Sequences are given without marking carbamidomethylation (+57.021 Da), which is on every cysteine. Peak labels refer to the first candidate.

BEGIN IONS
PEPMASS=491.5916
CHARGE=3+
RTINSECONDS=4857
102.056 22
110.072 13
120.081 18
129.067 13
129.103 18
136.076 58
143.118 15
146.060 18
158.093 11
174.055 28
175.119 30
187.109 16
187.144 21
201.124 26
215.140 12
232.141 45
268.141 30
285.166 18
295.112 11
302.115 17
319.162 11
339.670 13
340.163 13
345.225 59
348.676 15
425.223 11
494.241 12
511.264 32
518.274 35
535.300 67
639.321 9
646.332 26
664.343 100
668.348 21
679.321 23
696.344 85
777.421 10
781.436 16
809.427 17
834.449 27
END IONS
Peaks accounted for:
175.119 y1
232.141 y2
345.225 y3
535.300 y4
664.343 y5
777.421 y6
834.449 y7
285.166 b2
511.264 b4
639.321 b5
696.344 b6
348.676 b6^2
809.427 b7
158.093 y1-17
518.274 y4-17
646.332 y5-18
268.141 b2-17
494.241 b4-17
679.321 b6-17
339.670 b6-18^2
340.163 b6-17^2
668.348 a6
781.436 a7
102.056 imm E
Sequences that fit:
#1 QRPEQGLEW(+3.99)IGR | 90%
Chemical formula: C63H101N21O20
Theoretical neutral mass: 1471.7532 Da
Explained intensity: 71%
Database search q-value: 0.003
Stretches of unproven order: Q1-R2, P3-E4

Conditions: Enzyme used for proteolysis: trypsin. The mass spectrometer used was Q Exactive HF, with HCD as the fragmentation method.